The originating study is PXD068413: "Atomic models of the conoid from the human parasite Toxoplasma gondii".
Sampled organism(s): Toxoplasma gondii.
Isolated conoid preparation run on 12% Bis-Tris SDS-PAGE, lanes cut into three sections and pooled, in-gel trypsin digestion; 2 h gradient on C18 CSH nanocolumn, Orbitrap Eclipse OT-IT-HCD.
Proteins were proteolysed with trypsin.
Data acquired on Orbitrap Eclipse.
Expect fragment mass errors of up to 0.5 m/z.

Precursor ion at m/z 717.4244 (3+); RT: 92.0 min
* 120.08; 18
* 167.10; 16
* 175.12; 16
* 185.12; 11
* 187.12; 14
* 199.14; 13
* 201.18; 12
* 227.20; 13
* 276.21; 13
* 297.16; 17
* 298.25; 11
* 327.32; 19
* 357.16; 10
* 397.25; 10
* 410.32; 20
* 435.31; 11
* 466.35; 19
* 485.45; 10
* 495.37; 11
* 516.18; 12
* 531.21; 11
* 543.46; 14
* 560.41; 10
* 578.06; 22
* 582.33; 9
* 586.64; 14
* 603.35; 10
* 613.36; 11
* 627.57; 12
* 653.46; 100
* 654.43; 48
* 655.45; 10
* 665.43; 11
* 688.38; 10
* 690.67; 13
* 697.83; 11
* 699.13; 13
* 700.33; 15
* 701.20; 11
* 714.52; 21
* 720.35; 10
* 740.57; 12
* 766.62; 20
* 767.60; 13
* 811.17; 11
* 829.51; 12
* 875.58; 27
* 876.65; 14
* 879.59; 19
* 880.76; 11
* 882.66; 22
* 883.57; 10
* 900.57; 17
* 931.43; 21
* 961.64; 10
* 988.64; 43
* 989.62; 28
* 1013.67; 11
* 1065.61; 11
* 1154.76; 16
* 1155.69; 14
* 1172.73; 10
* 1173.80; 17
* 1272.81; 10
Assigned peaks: 485.45 (y4), 653.46 (y6), 327.32 (y6(2+)), 766.62 (y7), 879.59 (y8), 1065.61 (y10), 435.31 (b4), 875.58 (b8), 988.64 (b9), 543.46 (b10(2+)), 1172.73 (b11), 578.06 (b11-18(2+)), 627.57 (b12-18(2+)), 740.57 (b14-18(2+)), 227.20 (b2 or y2-17), 654.43 (y6 isotope), 767.60 (y7 isotope), 876.65 (b8 isotope), 880.76 (y8 isotope), 989.62 (b9 isotope)
Best match: IIAHPDLDLPSVLIPAQLPK
Reliability: very high
Modifications: none | Calculated mass: 2149.2511 Da | Error: +0.1 ppm | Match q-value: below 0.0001 | Protein's organism: Toxoplasma gondii | Measured neutral mass: 2149.251 Da